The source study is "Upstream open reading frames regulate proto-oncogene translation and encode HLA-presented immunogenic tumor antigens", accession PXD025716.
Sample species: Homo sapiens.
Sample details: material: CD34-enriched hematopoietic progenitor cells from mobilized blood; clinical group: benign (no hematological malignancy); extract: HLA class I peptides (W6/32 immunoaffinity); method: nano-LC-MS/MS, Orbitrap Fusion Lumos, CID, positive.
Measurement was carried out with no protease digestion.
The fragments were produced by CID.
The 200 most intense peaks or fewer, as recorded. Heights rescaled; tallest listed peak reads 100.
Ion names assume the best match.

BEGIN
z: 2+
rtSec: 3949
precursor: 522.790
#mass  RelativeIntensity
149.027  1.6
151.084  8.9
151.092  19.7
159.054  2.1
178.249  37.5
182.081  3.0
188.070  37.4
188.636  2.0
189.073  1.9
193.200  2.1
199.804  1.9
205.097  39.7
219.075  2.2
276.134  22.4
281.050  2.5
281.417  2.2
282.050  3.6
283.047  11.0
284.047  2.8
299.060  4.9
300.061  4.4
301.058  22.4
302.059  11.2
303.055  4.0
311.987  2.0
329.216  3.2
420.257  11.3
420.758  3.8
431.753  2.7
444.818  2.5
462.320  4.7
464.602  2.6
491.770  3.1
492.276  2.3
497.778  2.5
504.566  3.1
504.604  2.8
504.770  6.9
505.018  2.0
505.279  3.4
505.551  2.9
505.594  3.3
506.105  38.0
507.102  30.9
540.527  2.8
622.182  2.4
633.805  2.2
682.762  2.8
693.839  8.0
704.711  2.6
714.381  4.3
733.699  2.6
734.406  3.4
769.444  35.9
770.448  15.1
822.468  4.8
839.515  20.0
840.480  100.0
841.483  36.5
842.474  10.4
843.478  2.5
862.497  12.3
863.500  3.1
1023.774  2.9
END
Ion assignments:
mz,ion
205.097,y1+ +W
276.134,y2+ +A
714.381,y6+
842.474,y7+ +K
769.444,b7+
840.480,b8+ +A
822.468,b8-H2O+
770.448,b7+ isotope
841.483,b8+ isotope
843.478,y7+ isotope
Top candidate: TTKPDLLAW
P(correct): 0.99
Runners-up: none
Chemical formula: C49H77N11O14; Calculated monoisotopic mass: 1043.5651 Da; Intensity explained: 41%; Bonds covered: 4 of 8; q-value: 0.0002; Organism: Homo sapiens; Residues the ladder does not order: P4-L7